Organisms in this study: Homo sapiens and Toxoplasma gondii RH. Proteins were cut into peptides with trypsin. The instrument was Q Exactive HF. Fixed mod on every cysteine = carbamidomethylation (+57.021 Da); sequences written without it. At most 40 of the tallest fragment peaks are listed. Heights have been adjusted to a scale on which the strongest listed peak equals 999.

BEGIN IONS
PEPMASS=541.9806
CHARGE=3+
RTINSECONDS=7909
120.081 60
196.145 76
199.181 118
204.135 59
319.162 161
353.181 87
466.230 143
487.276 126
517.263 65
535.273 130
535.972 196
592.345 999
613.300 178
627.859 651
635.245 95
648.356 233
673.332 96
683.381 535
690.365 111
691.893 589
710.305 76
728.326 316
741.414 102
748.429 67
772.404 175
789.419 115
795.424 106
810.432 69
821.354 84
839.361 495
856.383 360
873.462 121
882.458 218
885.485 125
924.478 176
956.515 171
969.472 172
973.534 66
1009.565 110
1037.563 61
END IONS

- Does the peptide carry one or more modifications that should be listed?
  Modifications to report: none.

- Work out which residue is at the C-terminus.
  Arginine [R].

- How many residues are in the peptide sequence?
  14 residues long.

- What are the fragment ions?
  690.37 = y5, 789.42 = y6, 973.53 = y8, 487.28 = y8++, 592.35 = y10++, 627.86 = y11++, 691.89 = y12++, 748.43 = y13++, 673.33 = y5-NH3, 772.40 = y6-NH3, 885.49 = y7-NH3, 956.52 = y8-NH3, 683.38 = y12-NH3++, 353.18 = b3-NH3, 535.97 = precursor-H2O+++

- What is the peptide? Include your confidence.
  QIQAPLALVEETRR
Reliability: 99%
Looks chimeric with: KAEELGISFIETSAK [z=3] - 535.27 = y5, 648.36 = y6, 741.41 = b7, 795.42 = y7, 882.46 = y8